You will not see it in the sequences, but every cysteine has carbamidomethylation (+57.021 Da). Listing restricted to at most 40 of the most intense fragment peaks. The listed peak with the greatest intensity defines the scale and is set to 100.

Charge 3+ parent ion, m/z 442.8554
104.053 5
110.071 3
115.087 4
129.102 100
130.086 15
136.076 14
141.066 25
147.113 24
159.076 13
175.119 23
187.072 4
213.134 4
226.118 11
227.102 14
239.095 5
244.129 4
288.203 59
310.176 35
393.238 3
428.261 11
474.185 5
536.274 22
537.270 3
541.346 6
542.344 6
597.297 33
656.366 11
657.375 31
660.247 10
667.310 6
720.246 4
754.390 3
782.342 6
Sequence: ADDDKDMPEYK (99%)
Elemental formula: C55H83N13O23S
Mass error: -0.1 ppm
Matched intensity: 50%
Bond coverage: 6 of 10
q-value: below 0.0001
Observed mass: 1325.544 Da
Fragment assignments:
104.053,immonium M
129.102,y1-H2O+
130.086,y1-NH3+
136.076,immonium Y
147.113,y1+
159.076,a2+
187.072,b2+
310.176,y2+
474.185,int. DDDK
536.274,y4+
660.247,b6+
667.310,y5+
782.342,y6+

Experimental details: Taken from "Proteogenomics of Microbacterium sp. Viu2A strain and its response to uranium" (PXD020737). The sample derives from Microbacterium sp. Experimental condition: strain: Viu2A. Digestion protease: trypsin. Measurements were performed with Q Exactive HF as the instrument.